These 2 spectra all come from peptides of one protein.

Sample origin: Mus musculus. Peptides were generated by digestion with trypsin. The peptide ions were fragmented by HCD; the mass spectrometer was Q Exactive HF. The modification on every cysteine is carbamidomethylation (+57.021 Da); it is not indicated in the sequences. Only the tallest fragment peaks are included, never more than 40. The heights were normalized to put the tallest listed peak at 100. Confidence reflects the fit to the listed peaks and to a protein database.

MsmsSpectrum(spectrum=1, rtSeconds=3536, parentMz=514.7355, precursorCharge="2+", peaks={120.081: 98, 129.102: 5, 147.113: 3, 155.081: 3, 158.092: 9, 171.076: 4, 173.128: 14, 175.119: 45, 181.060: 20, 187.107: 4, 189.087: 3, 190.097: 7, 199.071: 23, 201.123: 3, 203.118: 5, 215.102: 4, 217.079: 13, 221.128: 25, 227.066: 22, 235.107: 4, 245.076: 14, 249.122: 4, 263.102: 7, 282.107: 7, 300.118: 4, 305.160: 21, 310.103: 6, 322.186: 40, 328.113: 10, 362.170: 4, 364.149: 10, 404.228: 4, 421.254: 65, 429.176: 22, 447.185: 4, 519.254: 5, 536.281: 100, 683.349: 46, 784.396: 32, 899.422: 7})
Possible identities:
1. EDTFDVFR [near certain, 99%]
Fragment annotation:
536.281  y4
120.081  immonium F
421.254  y3
683.349  y5
175.119  y1
322.186  y2
784.396  y6
221.128  int(TF-CO)
227.066  b2-H2O
305.160  y2-NH3
245.076  b2
217.079  a2
328.113  b3-H2O
364.149  int(DTF)
158.092  y1-NH3
263.102  int(FD)
899.422  y7
519.254  y4-NH3
215.102  int(DV)
187.107  int(DV-CO)
249.122  int(TF)
235.107  int(FD-CO)
362.170  int(FDV)
404.228  y3-NH3

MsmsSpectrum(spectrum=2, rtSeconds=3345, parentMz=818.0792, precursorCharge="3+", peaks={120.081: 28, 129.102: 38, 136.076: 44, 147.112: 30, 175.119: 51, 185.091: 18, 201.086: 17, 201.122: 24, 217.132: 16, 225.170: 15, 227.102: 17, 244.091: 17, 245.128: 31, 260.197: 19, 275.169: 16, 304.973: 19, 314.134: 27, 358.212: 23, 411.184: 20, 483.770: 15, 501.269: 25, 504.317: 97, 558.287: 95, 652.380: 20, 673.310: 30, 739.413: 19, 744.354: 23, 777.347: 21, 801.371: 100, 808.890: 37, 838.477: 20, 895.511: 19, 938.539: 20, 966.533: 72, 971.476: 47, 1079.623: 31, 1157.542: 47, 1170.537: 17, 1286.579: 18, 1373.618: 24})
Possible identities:
1. GIREPVSVGALSEGEGLGADGPEQK [near certain, 99%]
Fragment annotation:
801.371  y8
558.287  y5
966.533  b10
1157.542  y12
971.476  y10
129.102  y1-H2O
1079.623  b11
673.310  y6
147.112  y1
501.269  y4
1373.618  y14
201.122  int(LS)
744.354  y7
838.477  b8
938.539  a10
652.380  b6
739.413  b7
895.511  b9
1286.579  y13
244.091  int(GEG)
227.102  int(EP)
275.169  y2
483.770  b10 2+

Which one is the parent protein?
SURP and G-patch domain-containing protein 2 (Sugp2, Q8CH09).

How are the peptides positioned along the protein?
GIREPVSVGALSEGEGLGADGPEQK (1021-1045), EDTFDVFR (1046-1053).

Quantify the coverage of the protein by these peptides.
33 of 1067 residues (3%).